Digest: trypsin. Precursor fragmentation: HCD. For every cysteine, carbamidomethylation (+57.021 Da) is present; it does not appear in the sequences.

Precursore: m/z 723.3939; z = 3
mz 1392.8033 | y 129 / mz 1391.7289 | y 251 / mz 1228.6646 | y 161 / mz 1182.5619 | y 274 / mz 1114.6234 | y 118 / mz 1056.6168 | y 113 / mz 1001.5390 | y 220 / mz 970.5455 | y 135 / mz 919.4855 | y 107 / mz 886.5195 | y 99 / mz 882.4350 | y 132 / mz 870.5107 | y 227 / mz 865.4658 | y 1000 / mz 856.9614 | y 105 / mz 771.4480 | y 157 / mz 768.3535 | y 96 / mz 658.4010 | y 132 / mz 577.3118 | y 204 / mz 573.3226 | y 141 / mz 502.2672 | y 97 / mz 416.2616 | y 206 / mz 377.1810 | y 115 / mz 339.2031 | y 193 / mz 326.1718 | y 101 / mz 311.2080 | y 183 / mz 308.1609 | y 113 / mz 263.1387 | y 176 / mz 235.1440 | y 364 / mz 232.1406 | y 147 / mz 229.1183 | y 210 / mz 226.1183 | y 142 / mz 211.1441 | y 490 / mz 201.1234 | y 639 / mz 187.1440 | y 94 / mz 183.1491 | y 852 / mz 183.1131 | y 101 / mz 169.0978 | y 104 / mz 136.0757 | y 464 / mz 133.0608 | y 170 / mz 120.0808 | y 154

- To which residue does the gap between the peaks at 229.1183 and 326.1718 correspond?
  Subtraction gives 97.0535, which matches the residue mass of proline (P) (97.0528).

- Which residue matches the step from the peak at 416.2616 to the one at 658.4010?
  Gap of 242.1394 observed, consistent with residue mass 242.1379 for lysine (K) with a diglycine remnant of ubiquitin.

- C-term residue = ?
  Arginine (R).

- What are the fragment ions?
  m/z 232.1406: y2
m/z 416.2616: y4
m/z 658.4010: y5
m/z 886.5195: y7
m/z 1001.5390: y8
m/z 1114.6234: y9
m/z 1228.6646: y10
m/z 1391.7289: y11
m/z 865.4658: y15++
m/z 229.1183: b2
m/z 326.1718: b3
m/z 308.1609: b3-H2O
m/z 201.1234: a2
m/z 169.0978: internal PA
m/z 183.1491: internal PL-CO
m/z 211.1441: internal PL
m/z 226.1183: internal PAG
m/z 339.2031: internal LPAG
m/z 502.2672: internal PAGIY
m/z 136.0757: immonium Y

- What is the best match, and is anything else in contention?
  EVPLPAGIYNLDDLK[GG]ALGR
Confidence: very high

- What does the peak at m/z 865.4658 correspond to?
  m/z 865.4658 is due to y15++, that is, the last 15 residues (PAGIYNLDDLKALGR), charge 2+.

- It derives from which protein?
  General transcription and DNA repair factor IIH helicase subunit XPD (ERCC2, P18074), residues 167 to 185.

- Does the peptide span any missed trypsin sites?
  No missed cleavages.